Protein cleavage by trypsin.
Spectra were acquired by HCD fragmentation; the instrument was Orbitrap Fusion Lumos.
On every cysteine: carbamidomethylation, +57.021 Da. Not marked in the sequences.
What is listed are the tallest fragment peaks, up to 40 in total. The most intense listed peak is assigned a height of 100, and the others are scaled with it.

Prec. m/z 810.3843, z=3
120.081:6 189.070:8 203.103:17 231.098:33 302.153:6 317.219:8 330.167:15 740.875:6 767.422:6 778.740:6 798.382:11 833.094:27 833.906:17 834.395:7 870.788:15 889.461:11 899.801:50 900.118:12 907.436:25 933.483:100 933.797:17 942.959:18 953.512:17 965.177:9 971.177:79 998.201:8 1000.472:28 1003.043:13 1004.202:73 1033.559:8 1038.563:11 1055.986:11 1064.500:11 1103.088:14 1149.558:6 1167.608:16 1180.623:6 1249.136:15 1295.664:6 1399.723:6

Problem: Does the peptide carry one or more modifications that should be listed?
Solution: Yes. Mods: deamidation on N20.

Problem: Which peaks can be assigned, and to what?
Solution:
120.081 immonium F
189.070 b2+
302.153 b3+
317.219 y3+
740.875 y14++
798.382 y15++
833.906 y16++
834.395 b8+
907.436 y17++
942.959 y18++
1000.472 y19++
1033.559 y10+
1055.986 y20-NH3++
1064.500 y20++
1149.558 y22++
1180.623 y11+
1295.664 y12+

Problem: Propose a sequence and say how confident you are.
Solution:
#1 MGIQDAFADNADFSGLTKDN(deam)GLK - fairly confident, 90%

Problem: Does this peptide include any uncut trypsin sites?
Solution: Total missed: 1 (after K18).

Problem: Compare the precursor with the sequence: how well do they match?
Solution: With a calculated m/z of 810.3812, the error comes to +3.9 ppm.